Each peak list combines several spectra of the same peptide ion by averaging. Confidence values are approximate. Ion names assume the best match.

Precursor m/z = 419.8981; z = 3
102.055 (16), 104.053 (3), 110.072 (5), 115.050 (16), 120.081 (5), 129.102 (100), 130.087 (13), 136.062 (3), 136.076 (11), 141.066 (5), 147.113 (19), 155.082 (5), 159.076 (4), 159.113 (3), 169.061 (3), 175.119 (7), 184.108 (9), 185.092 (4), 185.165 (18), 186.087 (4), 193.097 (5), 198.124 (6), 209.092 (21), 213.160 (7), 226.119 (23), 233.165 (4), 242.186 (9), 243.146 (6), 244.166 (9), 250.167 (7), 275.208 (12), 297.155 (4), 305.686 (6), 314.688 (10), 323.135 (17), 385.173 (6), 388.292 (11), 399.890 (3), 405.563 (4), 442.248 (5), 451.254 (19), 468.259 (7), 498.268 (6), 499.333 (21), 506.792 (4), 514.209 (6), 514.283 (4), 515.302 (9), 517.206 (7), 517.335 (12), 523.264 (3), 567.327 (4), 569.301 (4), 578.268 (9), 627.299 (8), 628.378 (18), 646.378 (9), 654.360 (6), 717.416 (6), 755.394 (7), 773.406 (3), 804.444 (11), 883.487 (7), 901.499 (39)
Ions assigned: {"147.113": "y1 +K", "275.208": "y2 +K", "388.292": "y3 +L", "517.335": "y4 +E", "646.378": "y5 +E", "717.416": "y6 +A", "804.444": "y7 +S", "901.499": "y8 +P", "451.254": "y8++", "515.302": "y9++ +K", "115.050": "b1 +[Carbamyl]-A", "129.102": "y1-H2O", "130.087": "y1-NH3", "250.167": "y4-H2O++", "314.688": "y5-H2O++", "883.487": "y8-H2O", "442.248": "y8-H2O++", "506.792": "y9-NH3++", "523.264": "b5-H2O", "385.173": "internal-PSAE", "514.209": "internal-PSAEE", "627.299": "internal-PSAEEL", "102.055": "Imm-E"}
Proposed sequence: [Carbamyl]-ANKPSAEELKK
Assignment confidence: 95%
Mods: carbamylation on the N-terminus
Molecular formula: C53H92N16O19
Theoretical neutral mass: 1256.6725 Da
Backbone bonds with an ion: 10 of 10
Protein: Peptide methionine sulfoxide reductase MsrB (msrB, P0A746)
Protein positions: 2-12
Species: Escherichia coli
Order taken from the database: none

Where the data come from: In terms of species, the sample is from Escherichia coli. Dissociation method: HCD.